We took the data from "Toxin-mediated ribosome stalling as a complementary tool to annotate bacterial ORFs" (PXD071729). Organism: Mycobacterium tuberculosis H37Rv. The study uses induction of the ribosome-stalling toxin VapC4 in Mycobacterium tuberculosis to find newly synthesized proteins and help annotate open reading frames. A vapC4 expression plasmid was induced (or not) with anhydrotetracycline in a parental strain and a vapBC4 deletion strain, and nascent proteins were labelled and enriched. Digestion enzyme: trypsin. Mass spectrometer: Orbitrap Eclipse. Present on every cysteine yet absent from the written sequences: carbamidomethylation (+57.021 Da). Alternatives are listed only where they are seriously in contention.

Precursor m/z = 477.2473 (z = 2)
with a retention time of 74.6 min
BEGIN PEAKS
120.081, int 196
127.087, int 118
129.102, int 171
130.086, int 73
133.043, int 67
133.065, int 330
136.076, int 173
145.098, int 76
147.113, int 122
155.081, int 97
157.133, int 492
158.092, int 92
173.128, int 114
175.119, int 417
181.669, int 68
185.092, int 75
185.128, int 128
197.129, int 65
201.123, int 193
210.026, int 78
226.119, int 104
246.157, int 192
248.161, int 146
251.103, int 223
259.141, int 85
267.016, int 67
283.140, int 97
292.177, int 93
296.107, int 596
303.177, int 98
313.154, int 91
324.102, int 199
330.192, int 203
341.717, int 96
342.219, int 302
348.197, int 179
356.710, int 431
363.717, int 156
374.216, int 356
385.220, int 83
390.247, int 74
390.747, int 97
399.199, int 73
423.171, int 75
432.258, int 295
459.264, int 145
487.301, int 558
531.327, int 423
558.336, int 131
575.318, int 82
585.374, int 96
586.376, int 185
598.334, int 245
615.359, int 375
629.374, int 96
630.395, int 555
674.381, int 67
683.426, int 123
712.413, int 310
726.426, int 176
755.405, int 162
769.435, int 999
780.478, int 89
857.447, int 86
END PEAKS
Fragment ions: 175.119 [y1+], 432.258 [y4+], 531.327 [y5+], 630.395 [y6+], 324.102 [b2+], 423.171 [b3+], 158.092 [y1-NH3+], 259.141 [y2-NH3+], 133.043 [a1+], 296.107 [a2+], 136.076 [Y immonium]
Leading candidate: CYVVGVTR (very strong, 99%)
Modifications: only the fixed ones | Elemental formula: C41H68N12O12S | Error: +0.0 ppm | Matched intensity: 24% | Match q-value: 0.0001 | Source protein: Transcription termination/antitermination protein NusA (nusA, P9WIV3) | Position in protein: 165-172 | Taxon: Mycobacterium tuberculosis | Neutral mass: 952.480 Da | Stretches of unproven order: C1-Y2, G5-T7
Likely also present: ALGPQLAQR, 2+, precursor 477.28. Ions: 185.128 [b2+], 303.177 [y2+], 374.216 [y3+], 487.301 [y4+], 615.359 [y5+], 712.413 [y6+], 769.435 [y7+]